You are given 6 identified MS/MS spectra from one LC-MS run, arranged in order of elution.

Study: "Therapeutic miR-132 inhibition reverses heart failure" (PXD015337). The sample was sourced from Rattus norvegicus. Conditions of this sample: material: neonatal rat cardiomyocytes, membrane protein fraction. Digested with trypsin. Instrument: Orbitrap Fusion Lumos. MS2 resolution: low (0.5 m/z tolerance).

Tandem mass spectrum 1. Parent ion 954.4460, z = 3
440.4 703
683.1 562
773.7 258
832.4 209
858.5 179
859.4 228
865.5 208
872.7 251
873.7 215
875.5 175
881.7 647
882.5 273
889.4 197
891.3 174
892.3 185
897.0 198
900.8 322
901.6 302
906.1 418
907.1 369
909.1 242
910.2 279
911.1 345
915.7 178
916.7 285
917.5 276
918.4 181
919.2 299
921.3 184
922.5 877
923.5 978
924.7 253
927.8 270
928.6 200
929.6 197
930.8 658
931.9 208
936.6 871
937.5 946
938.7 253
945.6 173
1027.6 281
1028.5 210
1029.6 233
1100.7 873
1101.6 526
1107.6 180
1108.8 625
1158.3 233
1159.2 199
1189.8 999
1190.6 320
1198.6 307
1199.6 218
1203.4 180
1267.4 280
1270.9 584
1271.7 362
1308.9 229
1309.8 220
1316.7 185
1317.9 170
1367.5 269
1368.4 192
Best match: KAEGAGTEEEGTQKESEPQAAADATEVK, fairly confident
Explained intensity: 20% | Bonds covered: 10 of 27
Interpreted peaks:
1100.7  b22^2 or y11
930.8  y18^2
881.7  b17^2
1267.4  y25^2
1367.5  y27^2
773.7  b15^2
1158.3  b23^2
1029.6  b20^2
1308.9  b26^2
1316.7  y13
1203.4  y23^2
875.5  y9
1317.9  y13 13C

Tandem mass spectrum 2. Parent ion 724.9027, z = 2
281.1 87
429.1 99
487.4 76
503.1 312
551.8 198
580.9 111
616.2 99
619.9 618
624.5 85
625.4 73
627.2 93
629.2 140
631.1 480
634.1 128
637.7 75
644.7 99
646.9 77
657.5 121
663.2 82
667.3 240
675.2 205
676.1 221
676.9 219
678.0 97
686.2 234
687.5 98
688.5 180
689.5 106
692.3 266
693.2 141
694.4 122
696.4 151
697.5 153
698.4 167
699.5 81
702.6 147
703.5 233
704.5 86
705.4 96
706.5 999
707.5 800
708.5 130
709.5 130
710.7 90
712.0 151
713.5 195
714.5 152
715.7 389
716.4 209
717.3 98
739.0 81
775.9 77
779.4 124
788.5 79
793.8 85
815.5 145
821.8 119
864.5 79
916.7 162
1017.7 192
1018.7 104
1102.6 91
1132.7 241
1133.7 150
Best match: TSKDTTASAVAVGLK, confident
Explained intensity: 19% | Bonds covered: 7 of 14
Interpreted peaks:
631.1  y13^2
715.7  precursor-H2O^2
1132.7  y12 or b12
1017.7  y11
916.7  y10
815.5  y9
657.5  y7
1018.7  y11 13C
616.2  b6-H2O
687.5  b7-H2O
705.4  b7
487.4  y5

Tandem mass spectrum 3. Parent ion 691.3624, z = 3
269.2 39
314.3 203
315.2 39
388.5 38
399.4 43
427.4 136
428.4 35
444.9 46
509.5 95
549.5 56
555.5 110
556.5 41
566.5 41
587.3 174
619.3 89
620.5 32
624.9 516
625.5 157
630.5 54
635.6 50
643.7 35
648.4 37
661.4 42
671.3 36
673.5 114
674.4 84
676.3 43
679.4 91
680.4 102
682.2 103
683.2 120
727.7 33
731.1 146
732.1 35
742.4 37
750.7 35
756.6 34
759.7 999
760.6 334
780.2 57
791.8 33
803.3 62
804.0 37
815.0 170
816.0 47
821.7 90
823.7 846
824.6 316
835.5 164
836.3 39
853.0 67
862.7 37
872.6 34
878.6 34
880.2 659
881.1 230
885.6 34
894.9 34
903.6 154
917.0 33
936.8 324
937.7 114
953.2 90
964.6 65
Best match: SLLLQGSNEIELRGEGNSR, confident
Explained intensity: 54% | Bonds covered: 8 of 18
Interpreted peaks:
759.7  y14^2
823.7  y15^2
880.2  y16^2
624.9  y17^3
936.8  y17^2
314.3  b3
587.3  y16^3
731.1  y13^2
427.4  b4
555.5  b5
509.5  y9^2
619.3  y6
630.5  y11^2
556.5  b5 13C
428.4  b4 13C
727.7  b13^2

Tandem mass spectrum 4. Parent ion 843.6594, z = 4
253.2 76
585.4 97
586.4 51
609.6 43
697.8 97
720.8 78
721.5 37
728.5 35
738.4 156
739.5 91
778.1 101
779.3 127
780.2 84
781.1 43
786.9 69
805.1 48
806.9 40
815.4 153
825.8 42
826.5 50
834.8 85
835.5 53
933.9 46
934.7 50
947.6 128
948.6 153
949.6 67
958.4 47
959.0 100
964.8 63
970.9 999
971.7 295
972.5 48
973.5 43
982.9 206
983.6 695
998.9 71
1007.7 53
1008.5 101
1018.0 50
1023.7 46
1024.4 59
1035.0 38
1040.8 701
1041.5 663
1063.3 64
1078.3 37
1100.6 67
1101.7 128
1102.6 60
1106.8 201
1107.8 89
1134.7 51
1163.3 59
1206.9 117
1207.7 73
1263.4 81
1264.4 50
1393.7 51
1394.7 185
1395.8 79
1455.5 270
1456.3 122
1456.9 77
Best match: DHPIPSTVISISEEYDDKQPLTSKEEEER, confident
Explained intensity: 36% | Bonds covered: 11 of 28
Interpreted peaks:
970.9  y25^3
1040.8  y27^3
1455.5  y25^2
1106.8  y18^2
738.4  y18^3
1206.9  y20^2
1008.5  y26^3
834.8  b15^2
1263.4  y21^2
253.2  b2
1163.3  y19^2
1007.7  y8
933.9  y15^2
1078.3  b19^2

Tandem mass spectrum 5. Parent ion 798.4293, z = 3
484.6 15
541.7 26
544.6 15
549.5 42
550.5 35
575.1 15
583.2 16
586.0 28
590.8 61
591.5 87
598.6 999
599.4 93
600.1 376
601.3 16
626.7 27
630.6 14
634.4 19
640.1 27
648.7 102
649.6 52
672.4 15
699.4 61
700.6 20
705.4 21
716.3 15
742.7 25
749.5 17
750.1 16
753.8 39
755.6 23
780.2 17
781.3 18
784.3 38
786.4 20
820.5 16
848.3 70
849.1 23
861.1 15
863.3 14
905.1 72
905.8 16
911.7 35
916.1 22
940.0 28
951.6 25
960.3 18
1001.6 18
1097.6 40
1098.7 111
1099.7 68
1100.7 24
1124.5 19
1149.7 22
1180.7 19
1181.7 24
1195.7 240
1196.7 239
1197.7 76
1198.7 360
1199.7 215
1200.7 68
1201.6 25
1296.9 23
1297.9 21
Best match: VREVSQPDWTPPPEVTLTLTK, fairly confident
Explained intensity: 63% | Bonds covered: 5 of 20
Interpreted peaks:
598.6  y11^2
600.1  b10^2
1198.7  b10
1195.7  y11
1199.7  b10 13C
1098.7  y10
648.7  b11^2 or y12^2
848.3  y15^2
1099.7  y10 13C
699.4  b6
1097.6  b9
911.7  b8
1296.9  y12
1297.9  y12 13C
700.6  b6 13C

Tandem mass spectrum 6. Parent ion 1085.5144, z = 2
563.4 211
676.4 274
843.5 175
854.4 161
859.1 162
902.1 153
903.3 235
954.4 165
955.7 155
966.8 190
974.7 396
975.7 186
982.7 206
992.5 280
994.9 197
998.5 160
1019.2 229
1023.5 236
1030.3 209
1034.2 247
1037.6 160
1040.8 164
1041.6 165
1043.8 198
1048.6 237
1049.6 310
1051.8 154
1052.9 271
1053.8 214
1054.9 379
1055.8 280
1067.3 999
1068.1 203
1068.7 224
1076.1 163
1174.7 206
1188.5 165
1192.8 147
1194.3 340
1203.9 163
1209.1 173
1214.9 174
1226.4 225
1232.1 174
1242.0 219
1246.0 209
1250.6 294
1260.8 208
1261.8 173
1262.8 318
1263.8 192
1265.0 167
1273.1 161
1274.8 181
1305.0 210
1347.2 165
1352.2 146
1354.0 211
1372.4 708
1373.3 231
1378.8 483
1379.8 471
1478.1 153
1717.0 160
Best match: EGGPNPENNSSLANILEVC(cam)R, fairly confident
Explained intensity: 12% | Bonds covered: 5 of 19
Interpreted peaks:
974.7  y8
1250.6  b13-NH3
676.4  y5
903.3  y7
563.4  y4
1174.7  y10
975.7  y8 13C